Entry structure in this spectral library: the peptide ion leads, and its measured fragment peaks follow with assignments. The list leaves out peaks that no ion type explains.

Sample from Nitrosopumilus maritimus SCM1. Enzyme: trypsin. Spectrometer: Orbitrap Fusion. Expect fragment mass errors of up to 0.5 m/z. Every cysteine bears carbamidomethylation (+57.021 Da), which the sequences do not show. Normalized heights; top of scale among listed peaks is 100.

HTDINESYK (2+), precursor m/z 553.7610
129.1:19(y1-H2O) 136.1:23(Imm-Y) 147.1:23(y1) 211.2:8(a2) 239.1:38(b2)
292.1:6(y2-H2O) 310.2:16(y2) 354.1:7(b3) 397.2:19(y3) 449.2:7(b4-H2O)
467.3:9(b4) 544.7:100(prec-H2O^2+) 692.4:9(b6-H2O) 710.4:15(b6) 711.3:6(b6 M+1)
753.4:13(y6) 754.4:6(y6 M+1) 779.4:17(b7-H2O) 797.5:12(b7) 798.4:6(b7 M+1)
868.5:43(y7) 869.5:19(y7 M+1) 951.5:6(y8-H2O) 960.5:8(b8) 969.5:49(y8)
970.5:26(y8 M+1)
Confidence: 99%